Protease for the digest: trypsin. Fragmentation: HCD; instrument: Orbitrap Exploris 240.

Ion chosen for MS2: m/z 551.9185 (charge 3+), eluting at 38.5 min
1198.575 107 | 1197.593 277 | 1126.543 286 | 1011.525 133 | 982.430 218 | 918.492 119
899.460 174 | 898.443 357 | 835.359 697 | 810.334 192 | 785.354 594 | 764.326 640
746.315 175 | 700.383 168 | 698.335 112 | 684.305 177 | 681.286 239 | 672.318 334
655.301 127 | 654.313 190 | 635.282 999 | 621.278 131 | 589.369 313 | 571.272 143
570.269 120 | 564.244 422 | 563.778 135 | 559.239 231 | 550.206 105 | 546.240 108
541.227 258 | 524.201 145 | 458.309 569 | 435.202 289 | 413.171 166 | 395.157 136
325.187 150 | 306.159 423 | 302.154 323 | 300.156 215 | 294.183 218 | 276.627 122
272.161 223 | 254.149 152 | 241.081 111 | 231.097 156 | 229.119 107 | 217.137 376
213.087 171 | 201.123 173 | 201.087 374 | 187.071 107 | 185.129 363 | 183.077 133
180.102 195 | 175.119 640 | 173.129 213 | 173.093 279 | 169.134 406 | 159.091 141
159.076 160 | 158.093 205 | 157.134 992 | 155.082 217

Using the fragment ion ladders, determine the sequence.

Since the precursor at m/z 551.9185 has charge 3+, its neutral mass is 1652.734 Da.

y ladder, starting at 19.018 for water plus a proton, read from the C-terminus:
y1 175.119: +156.101 = R
y2 306.159: +131.040 = M
y3 435.202: +129.043 = E
y4 564.244: +129.042 = E
y5 635.282: +71.038 = A
y6 764.326: +129.044 = E
y7 835.359: +71.033 = A
y8 982.430: +147.071 = F
Step from the last y ion to MH+: 671.31 = an open gap

b series from the N-terminal end, starting value H+ (1.007):
b? 559.239: +558.232 = an open gap
b? 672.318: +113.079 = L/I

Putting the steps together: [558.232]LFAEAEEMR. This is not a full sequence. L = Leu or Ile.

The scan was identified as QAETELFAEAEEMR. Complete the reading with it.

558.232 = QAETE (calculated 558.229)
The whole peptide comes to 1652.735 Da, against 1652.734 measured.

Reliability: 99%
Explained peaks: y1-NH3 = 158.093, y1 = 175.119, b2-NH3 = 183.077, y2 = 306.159, b4-NH3 = 413.171, y3 = 435.202, b5-H2O = 541.227, precursor-NH3+++ = 546.240, b5 = 559.239, y4 = 564.244, y5 = 635.282, b6-H2O = 654.313, b6 = 672.318, y6-H2O = 746.315, y6 = 764.326, y7 = 835.359, y8 = 982.430